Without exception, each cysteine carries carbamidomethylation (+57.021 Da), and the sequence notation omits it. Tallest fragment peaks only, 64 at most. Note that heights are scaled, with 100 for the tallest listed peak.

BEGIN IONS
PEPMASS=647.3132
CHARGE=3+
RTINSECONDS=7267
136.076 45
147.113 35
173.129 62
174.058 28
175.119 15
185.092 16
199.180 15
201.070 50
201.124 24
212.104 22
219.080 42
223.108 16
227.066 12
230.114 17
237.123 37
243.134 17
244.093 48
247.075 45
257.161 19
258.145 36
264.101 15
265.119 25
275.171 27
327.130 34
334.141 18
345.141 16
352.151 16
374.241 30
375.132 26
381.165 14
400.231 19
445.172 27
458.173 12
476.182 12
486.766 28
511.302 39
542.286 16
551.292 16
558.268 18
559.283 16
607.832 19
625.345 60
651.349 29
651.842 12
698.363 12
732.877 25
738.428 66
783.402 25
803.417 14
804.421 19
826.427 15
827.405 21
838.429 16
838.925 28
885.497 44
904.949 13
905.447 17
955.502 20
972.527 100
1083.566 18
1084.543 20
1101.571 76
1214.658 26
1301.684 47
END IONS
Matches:
1. MDQTYSLESFLNHVQK (prob. 0.99)
Mods: none
Molecular formula: C85H130N22O28S
Precursor mass error: +1.7 ppm
Cleavages seen: 15 of 15
Species: Escherichia coli
Neutral mass: 1938.918 Da
Identified fragments:
147.113,y1
275.171,y2
374.241,y3
511.302,y4
625.345,y5
738.428,y6
885.497,y7
972.527,y8
486.766,y8(2+)
1101.571,y9
551.292,y9(2+)
1214.658,y10
607.832,y10(2+)
1301.684,y11
651.349,y11(2+)
732.877,y12(2+)
783.402,y13(2+)
904.949,y15(2+)
247.075,b2
375.132,b3
476.182,b4
257.161,y2-H2O
258.145,y2-NH3
955.502,y8-NH3
1083.566,y9-H2O
1084.543,y9-NH3
542.286,y9-H2O(2+)
838.429,y14-H2O(2+)
838.925,y14-NH3(2+)
458.173,b4-H2O
219.080,a2
173.129,int(SL-CO)
201.124,int(SL)
212.104,int(QT-H2O)
230.114,int(QT)
237.123,int(TY-CO)
243.134,int(LE)
244.093,int(DQ)
265.119,int(TY)
327.130,int(DQT-H2O)
334.141,int(TYS-H2O)
345.141,int(DQT)
352.151,int(TYS)
136.076,Imm-Y
905.447,y15(2+) 13C

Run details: Species listed for the study: Escherichia coli and Bacillus subtilis subsp. subtilis 6051-HGW. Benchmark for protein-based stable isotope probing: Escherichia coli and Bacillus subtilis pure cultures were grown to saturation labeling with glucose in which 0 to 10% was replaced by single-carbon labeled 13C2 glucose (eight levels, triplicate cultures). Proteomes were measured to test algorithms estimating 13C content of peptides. Sample conditions: strain: K12; material: cells; medium: M9 minimal medium with glucose; treatment: glucose-2-13C labeling; dose: 0% 13C2 glucose (natural abundance). Peptides were produced with trypsin as the protease. Instrument: Q Exactive Plus, HCD.